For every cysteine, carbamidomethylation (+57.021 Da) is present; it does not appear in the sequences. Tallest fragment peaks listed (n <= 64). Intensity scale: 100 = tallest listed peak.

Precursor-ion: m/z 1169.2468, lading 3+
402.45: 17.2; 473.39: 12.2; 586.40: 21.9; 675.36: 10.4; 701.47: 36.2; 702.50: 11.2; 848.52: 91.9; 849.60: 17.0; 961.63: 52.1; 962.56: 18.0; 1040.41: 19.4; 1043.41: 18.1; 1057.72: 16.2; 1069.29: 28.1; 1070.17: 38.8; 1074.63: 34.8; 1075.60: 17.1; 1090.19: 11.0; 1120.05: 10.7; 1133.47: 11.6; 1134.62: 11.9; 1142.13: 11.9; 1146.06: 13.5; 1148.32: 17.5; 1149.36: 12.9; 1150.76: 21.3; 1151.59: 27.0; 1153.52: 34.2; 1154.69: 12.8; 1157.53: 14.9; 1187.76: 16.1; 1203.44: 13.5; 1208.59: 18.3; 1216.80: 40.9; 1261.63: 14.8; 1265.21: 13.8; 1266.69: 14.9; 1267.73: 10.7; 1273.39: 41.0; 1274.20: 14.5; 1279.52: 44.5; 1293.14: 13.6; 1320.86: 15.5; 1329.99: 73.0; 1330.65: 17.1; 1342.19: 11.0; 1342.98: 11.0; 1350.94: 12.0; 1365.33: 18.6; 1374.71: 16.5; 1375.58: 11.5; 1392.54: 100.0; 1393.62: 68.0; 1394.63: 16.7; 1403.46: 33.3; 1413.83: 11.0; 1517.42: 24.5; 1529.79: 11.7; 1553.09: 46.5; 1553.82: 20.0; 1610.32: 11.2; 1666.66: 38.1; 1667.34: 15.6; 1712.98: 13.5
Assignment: MPENMSFQDGAALPMSYLTAYILLFDIANLR (confidence 0.90)
Mods: none
Elemental formula: C159H245N37O46S3
Monoisotopic mass: 3504.7132 Da
Precursor mass error: +1.5 ppm
Intensity explained: 62%
Backbone bonds with an ion: 14 of 30
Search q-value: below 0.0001
Neutral mass: 3504.719 Da
Order not fixed by the main ion series: M1-A11, P14-T19, N29-L30
Matched peaks:
y4 473.39
y5 586.40
y6 701.47
y6 isotope 702.50
y7 848.52
y7 isotope 849.60
y8 961.63
y8 isotope 962.56
b19^2+ 1043.41
y18^2+ 1057.72
y9 1074.63
y9 isotope 1075.60
y10 1187.76
b11 1208.59
b22^2+ 1216.80
b12-H2O 1261.63
b23^2+ 1273.39
b12 1279.52
b24-H2O^2+ 1320.86
b24^2+ 1329.99
y11 1350.94
b13-H2O 1374.71
b13 1392.54
b13 isotope 1393.62
b25^2+ 1403.46
b27^2+ 1517.42
b28^2+ 1553.09
b30^2+ 1666.66

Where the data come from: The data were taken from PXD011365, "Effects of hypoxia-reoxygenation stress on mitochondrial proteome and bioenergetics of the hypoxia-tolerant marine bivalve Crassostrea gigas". The sample comes from Magallana gigas. Recorded for this sample: material: gill mitochondria; extract: phosphoprotein-enriched mitochondrial proteins. The protein sample was treated with trypsin for digestion. Fragment m/z values are accurate only to about 0.5.